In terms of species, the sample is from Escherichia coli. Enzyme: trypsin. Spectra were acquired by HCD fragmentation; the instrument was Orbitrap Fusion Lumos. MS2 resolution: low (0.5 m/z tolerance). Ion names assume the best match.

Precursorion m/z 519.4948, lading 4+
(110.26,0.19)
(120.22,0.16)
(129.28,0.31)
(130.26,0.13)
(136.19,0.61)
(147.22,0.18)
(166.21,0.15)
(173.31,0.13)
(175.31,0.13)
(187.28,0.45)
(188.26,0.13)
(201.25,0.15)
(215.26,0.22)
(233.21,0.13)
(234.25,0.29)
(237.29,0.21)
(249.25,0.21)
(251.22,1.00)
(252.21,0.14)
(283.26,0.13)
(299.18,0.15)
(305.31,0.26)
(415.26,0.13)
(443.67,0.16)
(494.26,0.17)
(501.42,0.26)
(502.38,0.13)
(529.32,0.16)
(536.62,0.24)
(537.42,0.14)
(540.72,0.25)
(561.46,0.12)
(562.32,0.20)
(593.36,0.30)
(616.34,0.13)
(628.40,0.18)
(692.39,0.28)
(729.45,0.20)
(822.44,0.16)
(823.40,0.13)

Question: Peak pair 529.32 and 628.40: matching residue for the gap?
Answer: Gap: 99.08 | Match: valine (V) | Residue mass: 99.07

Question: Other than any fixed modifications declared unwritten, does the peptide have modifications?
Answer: Yes - oxidation on M6 and oxidation on M16.

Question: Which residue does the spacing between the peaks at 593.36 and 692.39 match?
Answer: Subtraction gives 99.03, which matches the residue mass of valine (V) (99.07).

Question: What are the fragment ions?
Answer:
147.22 y1
494.26 y4
593.36 y5
692.39 y6
415.26 y7²⁺
501.42 y9²⁺
562.32 y15³⁺
529.32 b4
628.40 b5
129.28 y1-H2O
251.22 a2
110.26 H immonium
136.19 Y immonium

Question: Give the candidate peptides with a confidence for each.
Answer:
1) DYIHVM[Oxidation]DLADGHVVAM[Oxidation]EK 99%